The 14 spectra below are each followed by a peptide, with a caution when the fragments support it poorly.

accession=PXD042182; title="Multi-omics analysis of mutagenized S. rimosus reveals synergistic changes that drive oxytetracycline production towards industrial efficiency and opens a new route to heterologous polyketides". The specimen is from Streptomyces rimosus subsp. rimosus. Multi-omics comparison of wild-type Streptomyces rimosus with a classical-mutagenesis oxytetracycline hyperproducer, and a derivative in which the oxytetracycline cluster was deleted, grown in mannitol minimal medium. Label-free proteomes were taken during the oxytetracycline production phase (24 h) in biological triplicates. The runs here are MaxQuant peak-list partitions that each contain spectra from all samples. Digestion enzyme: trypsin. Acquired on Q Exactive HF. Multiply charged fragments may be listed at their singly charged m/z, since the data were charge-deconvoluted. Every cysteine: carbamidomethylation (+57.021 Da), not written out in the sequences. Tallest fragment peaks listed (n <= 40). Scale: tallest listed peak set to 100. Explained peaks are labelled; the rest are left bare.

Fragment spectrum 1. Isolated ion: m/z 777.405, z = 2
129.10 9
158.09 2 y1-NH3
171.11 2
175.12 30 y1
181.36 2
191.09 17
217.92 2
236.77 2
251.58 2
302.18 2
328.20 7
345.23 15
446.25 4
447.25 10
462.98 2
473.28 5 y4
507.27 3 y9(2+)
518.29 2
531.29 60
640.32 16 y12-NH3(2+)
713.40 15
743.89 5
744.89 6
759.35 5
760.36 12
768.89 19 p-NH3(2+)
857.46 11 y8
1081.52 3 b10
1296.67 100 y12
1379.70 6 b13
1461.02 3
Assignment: KEPGERPSAENLAR
Match probability: 90%
Mods: none; Matched intensity: 51%; Species: Streptomyces rimosus

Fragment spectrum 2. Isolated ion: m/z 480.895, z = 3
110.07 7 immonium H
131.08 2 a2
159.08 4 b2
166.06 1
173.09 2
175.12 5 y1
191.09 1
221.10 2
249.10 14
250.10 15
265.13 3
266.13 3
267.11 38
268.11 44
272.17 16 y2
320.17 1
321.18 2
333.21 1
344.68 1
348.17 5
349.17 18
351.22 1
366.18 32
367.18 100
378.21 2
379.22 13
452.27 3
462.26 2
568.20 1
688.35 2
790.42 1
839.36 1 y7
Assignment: TGATGTLHADEDPR
Match probability: 90%
Mods: none; Matched intensity: 10%; Species: Streptomyces rimosus

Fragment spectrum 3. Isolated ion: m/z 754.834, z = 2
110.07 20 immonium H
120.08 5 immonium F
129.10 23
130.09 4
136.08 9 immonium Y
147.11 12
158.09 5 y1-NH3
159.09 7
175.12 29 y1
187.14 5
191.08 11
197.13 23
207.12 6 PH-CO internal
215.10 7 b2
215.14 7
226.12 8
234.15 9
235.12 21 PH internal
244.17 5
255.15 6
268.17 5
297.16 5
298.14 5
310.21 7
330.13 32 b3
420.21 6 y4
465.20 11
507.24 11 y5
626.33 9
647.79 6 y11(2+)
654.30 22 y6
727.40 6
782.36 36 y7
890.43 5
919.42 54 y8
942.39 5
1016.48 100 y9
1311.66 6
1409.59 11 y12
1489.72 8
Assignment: VDDYPHQFSGGMR
Match probability: 99%
Mods: none; Matched intensity: 66%

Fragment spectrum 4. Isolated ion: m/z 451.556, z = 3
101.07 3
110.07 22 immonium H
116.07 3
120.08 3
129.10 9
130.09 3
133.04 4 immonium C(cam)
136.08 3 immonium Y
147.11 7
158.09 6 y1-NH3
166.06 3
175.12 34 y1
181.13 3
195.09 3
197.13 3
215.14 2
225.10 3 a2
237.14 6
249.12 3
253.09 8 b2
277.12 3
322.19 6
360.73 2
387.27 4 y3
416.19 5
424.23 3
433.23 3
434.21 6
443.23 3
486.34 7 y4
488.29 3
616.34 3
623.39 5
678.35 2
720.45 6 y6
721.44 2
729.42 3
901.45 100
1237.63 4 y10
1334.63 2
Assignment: DHGYCPHVIVR
Match probability: 99%
Mods: only the fixed ones; Matched intensity: 34%; Species: Streptomyces rimosus

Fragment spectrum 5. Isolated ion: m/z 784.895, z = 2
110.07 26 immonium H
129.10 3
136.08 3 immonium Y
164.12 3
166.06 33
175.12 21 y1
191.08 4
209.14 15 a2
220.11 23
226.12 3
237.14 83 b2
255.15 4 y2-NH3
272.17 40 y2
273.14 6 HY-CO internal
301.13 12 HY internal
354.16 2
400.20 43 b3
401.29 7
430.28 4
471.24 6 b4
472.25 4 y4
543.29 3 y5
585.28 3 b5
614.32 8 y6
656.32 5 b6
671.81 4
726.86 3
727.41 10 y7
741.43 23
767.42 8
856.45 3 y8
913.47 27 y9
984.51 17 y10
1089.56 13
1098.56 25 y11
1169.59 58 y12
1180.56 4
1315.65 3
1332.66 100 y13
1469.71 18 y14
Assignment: VHYANAGELAAAEPR
Match probability: 99%
Mods: none; Matched intensity: 79%; Species: Streptomyces rimosus

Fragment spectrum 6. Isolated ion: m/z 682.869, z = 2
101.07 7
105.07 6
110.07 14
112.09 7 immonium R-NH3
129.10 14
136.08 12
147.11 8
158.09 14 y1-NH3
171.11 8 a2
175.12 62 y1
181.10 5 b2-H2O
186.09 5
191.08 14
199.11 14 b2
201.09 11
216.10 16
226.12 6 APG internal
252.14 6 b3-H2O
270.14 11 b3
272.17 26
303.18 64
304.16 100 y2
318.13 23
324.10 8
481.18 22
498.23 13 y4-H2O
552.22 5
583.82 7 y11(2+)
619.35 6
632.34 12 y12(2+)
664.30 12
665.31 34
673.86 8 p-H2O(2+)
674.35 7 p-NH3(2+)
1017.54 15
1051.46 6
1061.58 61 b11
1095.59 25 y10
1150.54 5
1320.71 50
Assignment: TPAPGAVVRPDER
Match probability: 90%
Mods: none; Matched intensity: 49%; Species: Streptomyces rimosus

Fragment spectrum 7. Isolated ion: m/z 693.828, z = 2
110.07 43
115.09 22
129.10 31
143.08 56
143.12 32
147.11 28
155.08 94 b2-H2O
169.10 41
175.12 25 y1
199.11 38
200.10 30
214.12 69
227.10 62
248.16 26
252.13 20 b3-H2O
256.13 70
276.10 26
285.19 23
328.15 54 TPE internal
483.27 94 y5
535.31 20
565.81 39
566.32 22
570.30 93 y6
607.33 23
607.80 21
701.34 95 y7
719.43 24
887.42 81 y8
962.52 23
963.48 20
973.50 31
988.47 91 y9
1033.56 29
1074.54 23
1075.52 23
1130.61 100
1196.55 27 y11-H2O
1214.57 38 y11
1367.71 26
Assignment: ATPETWMSPPGGR
Match probability: 99%
Mods: none; Matched intensity: 41%; Species: Streptomyces rimosus

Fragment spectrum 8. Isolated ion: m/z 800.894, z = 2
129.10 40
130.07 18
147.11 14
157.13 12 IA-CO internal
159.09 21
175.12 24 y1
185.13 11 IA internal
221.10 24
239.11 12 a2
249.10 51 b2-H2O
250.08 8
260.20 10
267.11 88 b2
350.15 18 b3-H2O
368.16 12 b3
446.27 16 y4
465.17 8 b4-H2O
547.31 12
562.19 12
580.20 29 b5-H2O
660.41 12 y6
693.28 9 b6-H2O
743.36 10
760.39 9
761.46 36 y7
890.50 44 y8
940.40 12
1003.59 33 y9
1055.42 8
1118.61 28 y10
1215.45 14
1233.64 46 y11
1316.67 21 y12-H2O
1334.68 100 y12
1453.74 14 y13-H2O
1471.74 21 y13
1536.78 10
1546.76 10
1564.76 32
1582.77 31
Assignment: EHTDDLETTIATVR
Match probability: 99%
Mods: none; Matched intensity: 69%; Species: Streptomyces rimosus

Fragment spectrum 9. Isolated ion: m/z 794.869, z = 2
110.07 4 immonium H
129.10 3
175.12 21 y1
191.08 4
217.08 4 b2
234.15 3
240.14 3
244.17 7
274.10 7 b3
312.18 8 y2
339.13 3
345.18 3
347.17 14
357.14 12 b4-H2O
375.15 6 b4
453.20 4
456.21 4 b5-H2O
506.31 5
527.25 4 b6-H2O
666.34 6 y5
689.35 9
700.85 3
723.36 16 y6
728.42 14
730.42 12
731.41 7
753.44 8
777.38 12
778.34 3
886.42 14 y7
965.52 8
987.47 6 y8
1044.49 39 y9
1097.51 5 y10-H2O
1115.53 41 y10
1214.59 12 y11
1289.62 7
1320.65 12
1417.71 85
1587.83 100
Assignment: TDGTVAGTYGPQEHR
Match probability: 99%
Mods: none; Matched intensity: 39%; Species: Streptomyces rimosus

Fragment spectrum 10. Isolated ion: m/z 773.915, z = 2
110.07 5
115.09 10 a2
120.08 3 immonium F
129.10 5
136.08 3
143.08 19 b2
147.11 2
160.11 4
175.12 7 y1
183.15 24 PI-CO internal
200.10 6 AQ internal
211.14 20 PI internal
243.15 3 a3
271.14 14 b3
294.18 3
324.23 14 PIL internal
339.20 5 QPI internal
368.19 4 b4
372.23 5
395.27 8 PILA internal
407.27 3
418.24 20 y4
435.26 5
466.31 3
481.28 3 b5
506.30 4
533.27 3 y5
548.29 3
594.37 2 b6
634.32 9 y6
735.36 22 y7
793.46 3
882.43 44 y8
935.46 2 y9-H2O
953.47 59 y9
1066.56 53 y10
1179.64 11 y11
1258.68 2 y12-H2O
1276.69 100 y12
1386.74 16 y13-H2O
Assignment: AAQPILAFTTDAATR
Match probability: 99%
Mods: none; Matched intensity: 91%; Species: Streptomyces rimosus

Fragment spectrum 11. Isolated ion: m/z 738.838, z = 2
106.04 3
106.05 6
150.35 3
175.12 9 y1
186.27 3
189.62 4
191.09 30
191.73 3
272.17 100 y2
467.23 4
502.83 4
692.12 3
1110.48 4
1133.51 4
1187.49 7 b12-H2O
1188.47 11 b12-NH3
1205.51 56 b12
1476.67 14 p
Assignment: QSSGETAGSERDPR
Match probability: 60%

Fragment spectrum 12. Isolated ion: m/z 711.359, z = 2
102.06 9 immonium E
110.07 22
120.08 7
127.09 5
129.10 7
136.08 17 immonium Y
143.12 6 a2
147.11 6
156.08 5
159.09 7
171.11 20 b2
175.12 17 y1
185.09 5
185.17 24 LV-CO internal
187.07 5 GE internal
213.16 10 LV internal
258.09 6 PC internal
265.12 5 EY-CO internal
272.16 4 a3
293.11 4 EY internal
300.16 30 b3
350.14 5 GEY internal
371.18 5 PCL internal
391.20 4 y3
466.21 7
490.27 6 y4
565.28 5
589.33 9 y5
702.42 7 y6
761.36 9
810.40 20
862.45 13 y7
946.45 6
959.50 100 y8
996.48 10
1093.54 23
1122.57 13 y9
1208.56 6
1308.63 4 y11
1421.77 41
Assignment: LGEYPCLVVTDR
Match probability: 99%
Mods: only the fixed ones; Matched intensity: 63%; Species: Streptomyces rimosus

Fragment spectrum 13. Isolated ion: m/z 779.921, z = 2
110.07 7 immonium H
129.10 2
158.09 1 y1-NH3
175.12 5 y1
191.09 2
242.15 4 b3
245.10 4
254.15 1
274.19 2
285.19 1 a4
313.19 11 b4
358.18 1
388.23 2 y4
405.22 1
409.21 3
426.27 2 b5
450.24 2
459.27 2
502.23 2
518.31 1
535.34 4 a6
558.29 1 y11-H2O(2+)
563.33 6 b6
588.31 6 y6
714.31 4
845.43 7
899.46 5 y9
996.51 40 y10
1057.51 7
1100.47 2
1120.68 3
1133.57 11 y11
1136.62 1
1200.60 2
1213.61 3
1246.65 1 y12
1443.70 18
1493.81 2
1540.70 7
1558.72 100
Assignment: GAIAIHPPVDAEGVGR
Match probability: 98%
Mods: none; Matched intensity: 37%; Species: Streptomyces rimosus

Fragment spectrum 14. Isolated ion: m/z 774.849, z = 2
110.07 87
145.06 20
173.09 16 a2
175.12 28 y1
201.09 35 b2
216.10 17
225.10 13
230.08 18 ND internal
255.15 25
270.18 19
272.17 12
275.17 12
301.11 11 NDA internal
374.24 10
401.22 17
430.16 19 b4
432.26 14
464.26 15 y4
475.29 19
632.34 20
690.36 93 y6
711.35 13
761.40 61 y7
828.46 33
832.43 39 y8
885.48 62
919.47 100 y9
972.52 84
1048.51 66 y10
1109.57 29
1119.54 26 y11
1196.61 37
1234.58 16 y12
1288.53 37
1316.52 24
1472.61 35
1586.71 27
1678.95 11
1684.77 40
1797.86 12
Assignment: AENDAESAAPEFAAR
Match probability: 99%
Mods: none; Matched intensity: 43%; Species: Streptomyces rimosus